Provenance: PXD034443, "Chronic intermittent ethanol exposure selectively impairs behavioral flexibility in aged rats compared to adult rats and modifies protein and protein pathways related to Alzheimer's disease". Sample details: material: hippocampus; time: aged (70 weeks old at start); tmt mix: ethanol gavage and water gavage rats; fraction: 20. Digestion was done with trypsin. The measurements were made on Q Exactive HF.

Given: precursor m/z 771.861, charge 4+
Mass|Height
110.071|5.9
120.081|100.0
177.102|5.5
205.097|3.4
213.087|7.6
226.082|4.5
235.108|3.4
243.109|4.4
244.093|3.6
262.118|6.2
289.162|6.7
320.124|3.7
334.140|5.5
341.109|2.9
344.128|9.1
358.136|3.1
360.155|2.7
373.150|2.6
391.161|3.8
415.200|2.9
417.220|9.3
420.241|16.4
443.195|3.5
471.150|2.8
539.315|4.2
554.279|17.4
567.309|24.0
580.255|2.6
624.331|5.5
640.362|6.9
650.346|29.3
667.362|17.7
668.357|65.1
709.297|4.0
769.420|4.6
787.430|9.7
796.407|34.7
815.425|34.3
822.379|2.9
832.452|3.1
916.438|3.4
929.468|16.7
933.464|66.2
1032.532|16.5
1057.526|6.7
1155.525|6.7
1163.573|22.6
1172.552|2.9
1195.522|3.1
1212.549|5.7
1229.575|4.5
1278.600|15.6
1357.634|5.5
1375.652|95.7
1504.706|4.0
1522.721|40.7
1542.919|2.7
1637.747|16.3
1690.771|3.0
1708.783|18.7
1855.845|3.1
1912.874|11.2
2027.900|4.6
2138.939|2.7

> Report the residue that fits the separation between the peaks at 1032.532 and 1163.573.
The spacing of 131.041 matches methionine (M), whose residue mass is 131.040.

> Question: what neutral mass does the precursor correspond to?
3083.415 Da, which is the difference m/z − 1.00728 multiplied by 4.

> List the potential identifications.
1. [+304.2071]-DFTFNQDGFADFPDMVHELHQGGR (prob. 99%)

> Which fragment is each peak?
120.081,imm(F)
1375.652,y12
933.464,y8
668.357,b3
1522.721,y13
796.407,y7
815.425,b4
650.346,b3-H2O
567.309,b2
1163.573,y10
1708.783,y15
667.362,y6
554.279,y5
929.468,b5
1032.532,y9
420.241,b1
1637.747,y14
1278.600,y11
1912.874,y17
787.430,a4
417.220,y4
344.128,internal-PDM
213.087,internal-PD
640.362,a3
289.162,y3
1155.525,b7-NH3
1057.526,b6
262.118,internal-FN
110.071,imm(H)
1212.549,b8-NH3
177.102,internal-GF-CO
334.140,internal-FAD
1357.634,y12-H2O
2027.900,y18
1229.575,b8
243.109,internal-NQ
539.315,a2
1504.706,y13-H2O
709.297,internal-PDMVHE
391.161,internal-DGFA
320.124,internal-DGF
244.093,internal-QD
443.195,internal-PDMV
205.097,internal-GF
916.438,y8-NH3
1855.845,y16
358.136,internal-NQD
1690.771,y15-H2O
1172.552,b7
2138.939,y19-NH3
360.155,internal-DFP
580.255,internal-PDMVH

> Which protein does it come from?
Lysosomal alpha-glucosidase (Gaa, Q6P7A9), residues 413 to 436.

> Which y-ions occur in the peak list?
y3, y4, y5, y6, y7, y8, y9, y10, y11, y12, y13, y14, y15, y16, y17 and y18.

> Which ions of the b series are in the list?
b1, b2, b3, b4, b5, b6, b7 and b8.

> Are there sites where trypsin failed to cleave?
The peptide contains none.